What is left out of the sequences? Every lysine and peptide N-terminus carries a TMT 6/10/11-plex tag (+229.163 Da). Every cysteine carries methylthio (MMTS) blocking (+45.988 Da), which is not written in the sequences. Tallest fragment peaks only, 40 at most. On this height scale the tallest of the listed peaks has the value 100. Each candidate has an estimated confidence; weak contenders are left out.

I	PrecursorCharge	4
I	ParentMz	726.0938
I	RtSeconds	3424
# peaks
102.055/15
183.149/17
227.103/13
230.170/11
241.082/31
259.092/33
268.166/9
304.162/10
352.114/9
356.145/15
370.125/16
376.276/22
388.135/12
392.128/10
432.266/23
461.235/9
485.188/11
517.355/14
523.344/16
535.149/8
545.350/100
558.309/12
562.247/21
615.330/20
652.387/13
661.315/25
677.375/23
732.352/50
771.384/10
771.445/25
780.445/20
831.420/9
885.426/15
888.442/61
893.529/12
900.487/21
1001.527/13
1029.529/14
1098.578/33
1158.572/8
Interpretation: TTIPEEEEEEEEEPIGVAVEEER
Reliability: 99%
Alternative assignments: none found
Chemical formula: C119[13C]4H194N27[15N]O52; Monoisotopic mass: 2900.3501 Da; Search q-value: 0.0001; Protein match: Lamin-B1 (Lmnb1, P14733); Location: 549-571; Residues whose order the peaks leave open: T1-T2, P4-E5, E22-R23
Peak labels:
imm(E)	102.06
int. PE	227.10
intact tag	230.17
int. EE-H2O	241.08
int. EE	259.09
int. PIG	268.17
y2+	304.16
int. PEE	356.15
int. EEE-H2O	370.13
int. EEE	388.14
b2+	432.27
int. PEEE	485.19
a3+	517.36
b3+	545.35
y4+	562.25
y5+	661.32
y6+	732.35
b5+	771.45
y7+	831.42
y8+	888.44
b6+	900.49
y9+	1001.53
b7+	1029.53
y10+	1098.58
b8+	1158.57

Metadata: The sample material stems from Mus musculus. Sample details: strain: C57BL/6J; material: quadriceps muscle; extract: TiO2 phosphopeptide enrichment (acetyl-lysine flow-through); sex: male; mixed groups: young, aged, aged + Corylin, pooled reference. Digestion: trypsin. Instrument: Orbitrap Fusion Lumos.